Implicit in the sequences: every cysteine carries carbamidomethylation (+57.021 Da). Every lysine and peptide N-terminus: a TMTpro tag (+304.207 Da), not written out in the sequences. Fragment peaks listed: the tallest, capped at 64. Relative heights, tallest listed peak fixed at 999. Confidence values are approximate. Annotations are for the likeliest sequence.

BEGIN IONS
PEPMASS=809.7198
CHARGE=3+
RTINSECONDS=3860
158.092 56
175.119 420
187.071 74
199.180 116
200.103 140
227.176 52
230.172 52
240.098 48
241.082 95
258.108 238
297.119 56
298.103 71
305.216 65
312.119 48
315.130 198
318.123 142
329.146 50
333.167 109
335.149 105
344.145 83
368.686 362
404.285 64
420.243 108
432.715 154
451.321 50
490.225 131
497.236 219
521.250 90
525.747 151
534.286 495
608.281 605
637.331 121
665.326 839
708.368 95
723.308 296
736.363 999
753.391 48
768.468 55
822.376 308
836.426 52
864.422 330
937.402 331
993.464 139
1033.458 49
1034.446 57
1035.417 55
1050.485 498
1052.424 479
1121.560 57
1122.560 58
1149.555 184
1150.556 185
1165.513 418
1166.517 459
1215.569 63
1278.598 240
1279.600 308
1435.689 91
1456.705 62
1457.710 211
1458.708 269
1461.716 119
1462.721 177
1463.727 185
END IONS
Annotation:
- 158.092: y1-NH3
- 175.119: y1
- 187.071: int(EG)
- 199.180: int(IL-CO)
- 200.103: int(AQ)
- 227.176: int(IL)
- 240.098: int(QE-H2O)
- 258.108: int(QE)
- 297.119: int(QEG-H2O)
- 305.216: cleaved tag
- 315.130: int(QEG)
- 318.123: y2-NH3
- 329.146: int(AQE)
- 335.149: y2
- 344.145: int(LDD)
- 420.243: b1
- 521.250: y4
- 534.286: b2
- 608.281: y5
- 637.331: a3
- 665.326: b3
- 708.368: a4
- 723.308: y6
- 736.363: b4
- 822.376: y7
- 836.426: a5
- 864.422: b5
- 937.402: y8
- 993.464: b6
- 1033.458: b7-NH3
- 1050.485: b7
- 1052.424: y9
- 1121.560: a8
- 1122.560: a8 iso1
- 1149.555: b8
- 1150.556: b8 iso1
- 1165.513: y10
- 1166.517: y10 iso1
- 1278.598: y11
- 1279.600: y11 iso1
Call: DNMAQEGVILDDVDSSVCR
Probability: 99%
Could also be: none in contention
Theoretical neutral mass: 2426.1378 Da | Error: -0.1 ppm | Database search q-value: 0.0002 | Organism: Homo sapiens | Observed mass: 2426.138 Da

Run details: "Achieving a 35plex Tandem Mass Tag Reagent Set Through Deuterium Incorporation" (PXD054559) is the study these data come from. The material is from Homo sapiens. Conditions of this sample: material: cells. Protein cleavage by trypsin. Fragmentation was done with HCD.